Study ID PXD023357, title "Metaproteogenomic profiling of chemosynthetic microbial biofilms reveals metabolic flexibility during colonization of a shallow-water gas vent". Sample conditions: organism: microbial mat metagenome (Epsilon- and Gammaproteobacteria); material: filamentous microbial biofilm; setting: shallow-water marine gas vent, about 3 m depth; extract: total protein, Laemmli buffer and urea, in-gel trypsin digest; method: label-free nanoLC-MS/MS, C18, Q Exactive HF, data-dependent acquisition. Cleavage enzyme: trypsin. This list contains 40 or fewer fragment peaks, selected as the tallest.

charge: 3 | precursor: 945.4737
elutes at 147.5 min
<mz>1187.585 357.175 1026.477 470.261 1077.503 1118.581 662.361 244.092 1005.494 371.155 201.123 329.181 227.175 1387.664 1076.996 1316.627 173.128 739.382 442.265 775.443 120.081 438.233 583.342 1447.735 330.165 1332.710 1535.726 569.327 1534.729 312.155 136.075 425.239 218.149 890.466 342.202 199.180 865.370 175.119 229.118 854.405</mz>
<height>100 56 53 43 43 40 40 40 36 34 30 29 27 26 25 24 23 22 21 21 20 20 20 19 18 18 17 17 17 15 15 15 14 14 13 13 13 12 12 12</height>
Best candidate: GADVLLITPSADFFAEPHVDGLMGYAK (confidence 85%); other (confidence 15%)
Formula: C130H196N30O39S; Error: -0.1 ppm; Bonds covered: 12 of 26; Neutral mass: 2833.399 Da; Specificity: one end was not made by the enzyme; Order not shown by the fragments: G1-D3, V4-L6, P9-F13, P17-V19, G21-M23, G24-Y25, A26-K27
Annotated peaks:
1187.585	y_11
357.175	internal-TPSA
1026.477	y_19(2+)
1077.503	y_20(2+) isotope
244.092	b_3
371.155	internal-PSAD
201.123	y_2-NH3
227.175	internal-LL
1387.664	y_13
1076.996	y_20(2+)
1316.627	y_12
739.382	y_7
120.081	F immonium
438.233	y_4
1447.735	b_14
1535.726	y_14 isotope
569.327	b_6
1534.729	y_14
136.075	Y immonium
218.149	y_2
199.180	internal-LL-CO
854.405	y_8